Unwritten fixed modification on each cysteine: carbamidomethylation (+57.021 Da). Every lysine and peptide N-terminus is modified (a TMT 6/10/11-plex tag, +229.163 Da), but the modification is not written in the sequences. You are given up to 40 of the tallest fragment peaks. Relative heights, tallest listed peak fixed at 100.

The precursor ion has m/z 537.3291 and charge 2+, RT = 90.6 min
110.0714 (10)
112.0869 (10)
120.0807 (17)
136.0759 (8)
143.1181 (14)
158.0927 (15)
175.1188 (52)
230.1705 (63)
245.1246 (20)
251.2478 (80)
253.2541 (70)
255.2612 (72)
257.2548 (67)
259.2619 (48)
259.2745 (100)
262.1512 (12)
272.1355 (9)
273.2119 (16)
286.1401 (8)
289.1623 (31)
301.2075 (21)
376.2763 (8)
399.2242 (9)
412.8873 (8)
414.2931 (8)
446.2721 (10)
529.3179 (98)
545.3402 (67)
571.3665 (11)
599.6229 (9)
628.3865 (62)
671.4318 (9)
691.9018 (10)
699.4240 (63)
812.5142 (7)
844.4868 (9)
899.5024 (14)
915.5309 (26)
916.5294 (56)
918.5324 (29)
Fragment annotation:
- 175.1188: y1
- 262.1512: y2
- 446.2721: y4
- 545.3402: y5
- 301.2075: b1
- 414.2931: b2
- 529.3179: b3
- 628.3865: b4
- 699.4240: b5
- 812.5142: b6
- 158.0927: y1-NH3
- 245.1246: y2-NH3
- 273.2119: a1
- 671.4318: a5
- 286.1401: int DVA
- 399.2242: int LDVA
- 112.0869: imm. R-NH3
- 230.1705: whole tag
Best candidate: ALDVAISR
Chance of being right: 99%
Could also be: none
PTMs: only the fixed ones; Formula: C44[13C]4H85N12[15N]O14; Mass error: -0.7 ppm; Share of listed intensity explained: 44%; Backbone bonds with an ion: 7 of 7; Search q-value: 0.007; Protein: Cytoplasmic FMR1-interacting protein (MGAL_10B046681, A0A8B6F6V7); Position in protein: 783-790; Organism: Mytilus galloprovincialis; Neutral mass: 1072.644 Da

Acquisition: Organism of origin: Mytilus galloprovincialis. Sample details: run type: fraction series; material: hemocytes; tmt mix: 5 control and 5 Vibrio splendidus infected pools; fraction: high pH fraction 4. The digest was prepared with trypsin. Acquisition instrument: LTQ Orbitrap Elite.